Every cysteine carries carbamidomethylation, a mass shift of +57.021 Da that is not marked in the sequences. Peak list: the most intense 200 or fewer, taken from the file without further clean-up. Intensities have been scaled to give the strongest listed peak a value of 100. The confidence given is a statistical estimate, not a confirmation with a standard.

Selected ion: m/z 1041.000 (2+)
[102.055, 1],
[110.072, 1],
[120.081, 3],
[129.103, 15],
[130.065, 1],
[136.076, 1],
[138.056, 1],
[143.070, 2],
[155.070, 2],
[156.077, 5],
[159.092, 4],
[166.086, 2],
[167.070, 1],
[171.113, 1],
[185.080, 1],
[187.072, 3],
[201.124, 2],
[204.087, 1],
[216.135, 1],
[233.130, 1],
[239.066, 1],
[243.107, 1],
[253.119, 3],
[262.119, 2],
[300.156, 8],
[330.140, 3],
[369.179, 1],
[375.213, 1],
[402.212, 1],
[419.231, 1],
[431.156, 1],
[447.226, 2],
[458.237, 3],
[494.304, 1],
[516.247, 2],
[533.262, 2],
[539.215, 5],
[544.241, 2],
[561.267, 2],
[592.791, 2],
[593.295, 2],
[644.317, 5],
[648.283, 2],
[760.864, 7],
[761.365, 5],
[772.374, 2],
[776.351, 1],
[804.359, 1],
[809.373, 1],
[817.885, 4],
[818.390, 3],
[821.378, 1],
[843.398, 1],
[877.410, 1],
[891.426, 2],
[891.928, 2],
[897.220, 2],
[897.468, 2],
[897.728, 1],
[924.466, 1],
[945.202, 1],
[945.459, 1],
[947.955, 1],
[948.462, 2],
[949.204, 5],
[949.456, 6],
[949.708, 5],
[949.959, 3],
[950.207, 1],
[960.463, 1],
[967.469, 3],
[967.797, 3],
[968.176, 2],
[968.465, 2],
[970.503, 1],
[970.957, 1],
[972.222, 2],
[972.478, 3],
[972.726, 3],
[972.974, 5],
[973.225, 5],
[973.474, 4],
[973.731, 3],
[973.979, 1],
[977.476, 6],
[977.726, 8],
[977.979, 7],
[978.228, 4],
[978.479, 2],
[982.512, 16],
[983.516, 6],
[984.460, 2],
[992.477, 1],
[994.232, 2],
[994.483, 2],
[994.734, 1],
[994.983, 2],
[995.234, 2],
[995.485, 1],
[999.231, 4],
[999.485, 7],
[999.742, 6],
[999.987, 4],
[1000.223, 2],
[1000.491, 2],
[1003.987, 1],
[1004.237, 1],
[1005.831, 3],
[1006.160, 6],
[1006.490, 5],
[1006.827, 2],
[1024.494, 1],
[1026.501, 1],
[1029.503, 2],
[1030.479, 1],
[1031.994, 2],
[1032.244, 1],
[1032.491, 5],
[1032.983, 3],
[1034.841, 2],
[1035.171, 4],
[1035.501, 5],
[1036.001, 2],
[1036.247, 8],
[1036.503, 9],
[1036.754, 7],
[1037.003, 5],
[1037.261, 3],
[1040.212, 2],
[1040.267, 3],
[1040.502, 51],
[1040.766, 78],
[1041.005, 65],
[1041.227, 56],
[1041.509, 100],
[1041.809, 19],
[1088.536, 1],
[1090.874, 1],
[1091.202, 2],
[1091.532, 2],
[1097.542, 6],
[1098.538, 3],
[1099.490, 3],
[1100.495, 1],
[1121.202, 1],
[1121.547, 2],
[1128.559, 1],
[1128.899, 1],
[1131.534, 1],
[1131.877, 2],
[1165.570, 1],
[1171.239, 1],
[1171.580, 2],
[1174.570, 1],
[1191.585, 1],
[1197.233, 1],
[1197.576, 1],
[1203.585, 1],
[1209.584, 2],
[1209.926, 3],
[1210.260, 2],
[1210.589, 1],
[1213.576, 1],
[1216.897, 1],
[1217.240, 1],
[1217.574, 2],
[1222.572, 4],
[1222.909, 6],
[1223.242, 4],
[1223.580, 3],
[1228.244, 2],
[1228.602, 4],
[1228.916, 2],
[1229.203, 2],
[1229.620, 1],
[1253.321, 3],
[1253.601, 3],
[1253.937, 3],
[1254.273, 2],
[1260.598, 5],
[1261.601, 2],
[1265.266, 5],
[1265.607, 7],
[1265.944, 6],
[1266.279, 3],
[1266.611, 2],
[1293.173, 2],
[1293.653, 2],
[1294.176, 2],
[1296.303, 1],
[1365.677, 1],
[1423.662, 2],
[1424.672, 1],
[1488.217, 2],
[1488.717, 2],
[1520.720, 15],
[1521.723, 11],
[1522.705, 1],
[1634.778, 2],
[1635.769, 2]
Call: GELFNPYYDPLQWKSSH - 0.99
Formula: C98H133N23O28
Share of listed intensity explained: 18%
Backbone bonds with an ion: 14 of 16
From protein: Secretogranin-1 (CHGB, P05060)
Order taken from the database: G1-E2, P10-L11
Labelled peaks:
y1+	156.08
y2+	243.11
y3+	330.14
y4+	458.24
y5+	644.32
y6+	772.37
y8+	982.51
y9+	1097.54
y10+	1260.60
y11+	1423.66
y12+	1520.72
y12++	760.86
y13+	1634.78
y13++	817.89
y14++	891.43
y15++	947.96
b2+	187.07
b3+	300.16
b4+	447.23
b5+	561.27
b7+	821.38
y13-NH3++	809.37
b5-NH3+	544.24
b7-NH3+	804.36
a4+	419.23
prec-H2O++	1031.99
prec-NH3++	1032.49
internal WKS	402.21
internal PYYD	539.22
imm E	102.06
imm H	110.07
imm F	120.08
imm Y	136.08
imm W	159.09
y12++ isotope	761.37
y13++ isotope	818.39
y14++ isotope	891.93
y15++ isotope	948.46
y8+ isotope	983.52
y9+ isotope	1098.54
y10+ isotope	1261.60
y11+ isotope	1424.67
y12+ isotope	1521.72
y13+ isotope	1635.77

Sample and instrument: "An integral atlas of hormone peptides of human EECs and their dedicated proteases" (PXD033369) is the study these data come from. Sampled organism(s): Homo sapiens. Human ileum-derived organoids with doxycycline-inducible NEUROG3 were differentiated into enteroendocrine cells to study prohormone processing. CRISPR-Cas9 knockouts of hormone-processing proteases (PCSK1, PCSK2, PCSK1/PCSK2, CPE, CPB1 and others) were compared with parental and wild-type sibling clones by peptidomics of intracellular lysates and stimulated secretomes, in technical triplicates. Recorded for this sample: genotype: wild type. Digestion protocol: none (no protease). MS used: Orbitrap Exploris 480.